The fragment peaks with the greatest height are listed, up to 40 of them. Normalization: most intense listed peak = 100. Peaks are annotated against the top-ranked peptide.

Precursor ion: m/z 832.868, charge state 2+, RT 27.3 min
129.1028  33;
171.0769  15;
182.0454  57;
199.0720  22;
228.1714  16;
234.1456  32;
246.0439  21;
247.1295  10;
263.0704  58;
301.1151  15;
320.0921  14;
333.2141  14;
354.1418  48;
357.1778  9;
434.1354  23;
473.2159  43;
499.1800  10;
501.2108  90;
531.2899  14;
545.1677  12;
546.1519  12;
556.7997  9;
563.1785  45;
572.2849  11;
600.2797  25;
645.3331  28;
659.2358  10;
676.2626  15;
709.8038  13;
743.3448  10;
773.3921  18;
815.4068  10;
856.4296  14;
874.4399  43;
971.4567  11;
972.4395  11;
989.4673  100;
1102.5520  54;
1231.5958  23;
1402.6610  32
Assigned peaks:
247.1295,y2 +ID
531.2899,y4 +RQ
645.3331,y5 +N
773.3921,y6 +Q
874.4399,y7 +T
989.4673,y8 +D
1102.5520,y9 +I
1231.5958,y10 +E
1402.6610,y12 +GN
263.0704,b2 +DM(+15.99)
320.0921,b3 +G
434.1354,b4 +N
563.1785,b5 +E
676.2626,b6 +I
709.8038,b12++
357.1778,y3-H2O
856.4296,y7-H2O
971.4567,y8-H2O
972.4395,y8-NH3
199.0720,b2-CH4SO
499.1800,b5-CH4SO
545.1677,b5-H2O
546.1519,b5-NH3
659.2358,b6-NH3
301.1151,int. GNE
Likeliest peptide: DM(+15.99)GNEIDTQNRQID - firm, 99%
Formula: C64H105N21O29S; Theoretical neutral mass: 1663.7108 Da; Share of listed intensity explained: 59%; Backbone bonds with an ion: 10 of 13; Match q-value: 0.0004; Taxon: Mus musculus; Precursor neutral mass: 1663.721 Da

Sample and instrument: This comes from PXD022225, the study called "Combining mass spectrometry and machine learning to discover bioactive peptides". Species: Mus musculus. Conditions of this sample: material: brain; strain: C57BL/KS; genotype: Lepr db/+; health: lean control; time: age 15 weeks. The spectra come from peptides that were not subjected to protease digestion. Acquired with HCD fragmentation.